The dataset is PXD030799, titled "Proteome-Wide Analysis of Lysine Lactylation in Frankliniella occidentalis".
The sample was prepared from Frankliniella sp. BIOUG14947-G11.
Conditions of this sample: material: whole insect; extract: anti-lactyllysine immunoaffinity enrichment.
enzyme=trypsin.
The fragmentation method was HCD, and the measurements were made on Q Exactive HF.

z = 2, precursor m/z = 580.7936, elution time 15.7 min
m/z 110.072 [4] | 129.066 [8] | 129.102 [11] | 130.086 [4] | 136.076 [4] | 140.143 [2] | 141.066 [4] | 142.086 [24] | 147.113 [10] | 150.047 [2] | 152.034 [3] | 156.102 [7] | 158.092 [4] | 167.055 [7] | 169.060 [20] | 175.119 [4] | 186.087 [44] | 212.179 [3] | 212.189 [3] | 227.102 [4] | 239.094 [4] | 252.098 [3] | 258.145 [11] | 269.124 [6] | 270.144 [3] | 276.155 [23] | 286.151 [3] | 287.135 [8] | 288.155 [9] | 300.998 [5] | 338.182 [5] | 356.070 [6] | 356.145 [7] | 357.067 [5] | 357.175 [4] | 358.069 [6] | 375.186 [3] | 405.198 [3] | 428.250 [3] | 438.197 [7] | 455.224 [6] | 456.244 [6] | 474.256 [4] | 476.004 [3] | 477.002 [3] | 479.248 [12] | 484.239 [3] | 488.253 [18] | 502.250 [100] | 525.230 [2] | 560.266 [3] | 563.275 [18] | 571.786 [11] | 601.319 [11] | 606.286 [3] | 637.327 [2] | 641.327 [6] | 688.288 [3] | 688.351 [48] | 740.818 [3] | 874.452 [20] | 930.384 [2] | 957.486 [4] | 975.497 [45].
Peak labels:
129.102	y1-H2O
130.086	y1-NH3
147.113	y1
158.092	a2
169.060	b2-NH3
186.087	b2
227.102	int(PE)
258.145	y2-H2O
269.124	b3-H2O
270.144	int(TK[Carboxymethyl]-H2O)
276.155	y2
287.135	b3
288.155	int(TK[Carboxymethyl])
356.145	int(PEE)
357.175	int(TK[Carboxymethyl]S-H2O)
375.186	int(TK[Carboxymethyl]S)
405.198	y3
455.224	b4-H2O
474.256	int(TK[Carboxymethyl]SV)
479.248	y8-H2O^2
484.239	y4-H2O
488.253	y8^2
502.250	y4
560.266	b5
571.786	parent-H2O^2
601.319	y5
641.327	b6-H2O
688.351	y6
874.452	y7
957.486	y8-H2O
975.497	y8
Top hit: GQTK[Carboxymethyl]SVPEEK
Certainty: likely, 75%
Other possibilities: none in contention
Measured neutral mass: 1159.573 Da